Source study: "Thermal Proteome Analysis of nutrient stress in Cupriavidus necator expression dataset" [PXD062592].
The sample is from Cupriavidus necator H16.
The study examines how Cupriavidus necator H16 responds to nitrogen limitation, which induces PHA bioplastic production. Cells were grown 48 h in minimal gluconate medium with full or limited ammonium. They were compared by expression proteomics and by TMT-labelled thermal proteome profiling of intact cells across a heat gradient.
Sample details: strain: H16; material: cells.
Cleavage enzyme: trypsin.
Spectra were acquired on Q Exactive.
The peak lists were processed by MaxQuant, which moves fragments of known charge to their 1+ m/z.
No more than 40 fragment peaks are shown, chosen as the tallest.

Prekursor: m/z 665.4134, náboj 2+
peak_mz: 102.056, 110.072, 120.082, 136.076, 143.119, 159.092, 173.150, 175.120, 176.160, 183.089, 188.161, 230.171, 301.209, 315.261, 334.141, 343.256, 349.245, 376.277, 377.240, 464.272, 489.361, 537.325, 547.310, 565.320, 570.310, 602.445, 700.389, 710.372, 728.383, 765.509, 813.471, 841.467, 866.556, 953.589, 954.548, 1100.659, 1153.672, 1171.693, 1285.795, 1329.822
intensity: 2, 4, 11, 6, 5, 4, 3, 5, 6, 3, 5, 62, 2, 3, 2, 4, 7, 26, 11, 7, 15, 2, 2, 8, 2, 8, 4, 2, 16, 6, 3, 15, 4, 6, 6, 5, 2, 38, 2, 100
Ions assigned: 120.082 imm. F | 136.076 imm. Y | 230.171 intact tag | 349.245 a1 | 376.277 y1 | 377.240 b1 | 464.272 b2 | 489.361 y2 | 537.325 a3 | 547.310 b3-H2O | 565.320 b3 | 602.445 y3 | 700.389 a4 | 710.372 b4-H2O | 728.383 b4 | 765.509 y4 | 813.471 a5 | 841.467 b5 | 866.556 y5 | 953.589 y6 | 954.548 b6 | 1329.822 prec
Best hit: (+229.16)-FSTYIIK(+229.16)
Certainty: firm
Precursor mass error: +1.0 ppm | Cleavages seen: 6 of 6 | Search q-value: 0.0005 | Measured neutral mass: 1328.812 Da